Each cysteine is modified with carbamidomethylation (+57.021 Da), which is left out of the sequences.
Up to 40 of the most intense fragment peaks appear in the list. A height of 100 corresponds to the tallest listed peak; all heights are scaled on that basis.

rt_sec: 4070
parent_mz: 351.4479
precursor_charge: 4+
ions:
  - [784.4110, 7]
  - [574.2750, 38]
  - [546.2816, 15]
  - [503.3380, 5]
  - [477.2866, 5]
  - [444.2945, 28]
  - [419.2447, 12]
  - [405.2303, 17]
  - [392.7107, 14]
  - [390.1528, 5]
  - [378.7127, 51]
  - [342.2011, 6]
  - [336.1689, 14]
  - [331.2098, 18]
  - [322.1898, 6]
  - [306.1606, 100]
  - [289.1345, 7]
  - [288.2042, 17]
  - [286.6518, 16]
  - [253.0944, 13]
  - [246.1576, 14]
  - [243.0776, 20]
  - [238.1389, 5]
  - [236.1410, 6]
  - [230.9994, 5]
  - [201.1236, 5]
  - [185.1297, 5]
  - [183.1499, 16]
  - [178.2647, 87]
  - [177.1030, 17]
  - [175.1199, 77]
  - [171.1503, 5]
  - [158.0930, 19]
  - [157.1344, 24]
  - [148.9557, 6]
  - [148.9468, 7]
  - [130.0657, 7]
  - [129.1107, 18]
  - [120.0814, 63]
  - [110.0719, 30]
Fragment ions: [(110.0719, "immonium H"), (157.1344, "a2"), (158.0930, "y1-NH3"), (175.1199, "y1"), (185.1297, "b2"), (201.1236, "int. TV"), (253.0944, "int. HD"), (289.1345, "y2-NH3"), (306.1606, "y2"), (322.1898, "b3"), (336.1689, "b6^2+"), (390.1528, "int. HDH"), (392.7107, "b7^2+"), (405.2303, "y3"), (546.2816, "a5"), (574.2750, "b5"), (784.4110, "b7")]
Assignment: AIHDHPLITVMR
Confidence: almost certain
Modified residues: none; Formula: C62H103N19O16S; Calculated mass: 1401.7551 Da; Precursor mass error: +5.3 ppm; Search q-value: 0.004; Source protein: Methylenetetrahydrofolate--tRNA-(uracil-5-)-methyltransferase TrmFO (trmFO, Q2K957); Species: Rhizobium etli; Observed mass: 1401.762 Da

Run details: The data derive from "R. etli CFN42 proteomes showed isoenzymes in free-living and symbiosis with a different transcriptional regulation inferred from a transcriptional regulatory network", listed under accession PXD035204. Derived from Rhizobium etli CFN 42. Sample conditions: strain: CFN42; material: bacteroids from root nodules; setting: symbiosis with Phaseolus vulgaris; time: 18 days post-inoculation. Cleaved with trypsin. Spectra were recorded on LTQ using HCD fragmentation.